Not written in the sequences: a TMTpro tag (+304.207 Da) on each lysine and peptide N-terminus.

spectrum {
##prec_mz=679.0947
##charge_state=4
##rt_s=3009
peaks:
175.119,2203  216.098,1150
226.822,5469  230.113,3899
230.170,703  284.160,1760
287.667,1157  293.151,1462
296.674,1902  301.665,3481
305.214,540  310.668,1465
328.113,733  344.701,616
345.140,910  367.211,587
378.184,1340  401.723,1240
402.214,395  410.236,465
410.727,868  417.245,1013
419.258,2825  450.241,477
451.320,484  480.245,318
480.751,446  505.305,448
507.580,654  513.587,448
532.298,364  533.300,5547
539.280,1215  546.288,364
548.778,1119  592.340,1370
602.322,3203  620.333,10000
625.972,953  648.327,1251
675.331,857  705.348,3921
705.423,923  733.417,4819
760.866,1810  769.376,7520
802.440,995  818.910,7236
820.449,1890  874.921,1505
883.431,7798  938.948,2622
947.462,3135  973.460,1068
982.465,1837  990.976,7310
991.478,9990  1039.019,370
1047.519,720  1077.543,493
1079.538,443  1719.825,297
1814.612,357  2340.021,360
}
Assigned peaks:
175.119  y1 +R
417.245  y3 +LE
546.288  y4 +E
675.331  y5 +E
480.245  y7^2+ +QR
548.778  y8^2+ +H
648.327  y10^2+ +AQ
705.348  y11^2+ +N
769.376  y12^2+ +Q
818.910  y13^2+ +V
883.431  y14^2+ +E
947.462  y15^2+ +Q
990.976  y16^2+ +S
1047.519  y17^2+ +L
419.258  b1 +N
533.300  b2 +N
620.333  b3 +S
733.417  b4 +L
820.449  b5 +S
1077.543  b7 +QE
760.866  y12-NH3^2+
874.921  y14-NH3^2+
938.948  y15-NH3^2+
982.465  y16-NH3^2+
602.322  b3-H2O
802.440  b5-H2O
505.305  a2
592.340  a3
705.423  a4
216.098  internal SQ
345.140  internal SQE
305.214  whole tag
991.478  y16^2+ M+1
Peptide call: NNSLSQEVQNAQHQREELER (0.99)
Mods: only the fixed ones; Share of listed intensity explained: 73%; Bond coverage: 16 of 19; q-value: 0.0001; Residues the ladder does not order: A11-Q12, Q14-R15, L18-E19

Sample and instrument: The peptides come from proteins digested with trypsin. Spectra were acquired on Orbitrap Fusion Lumos.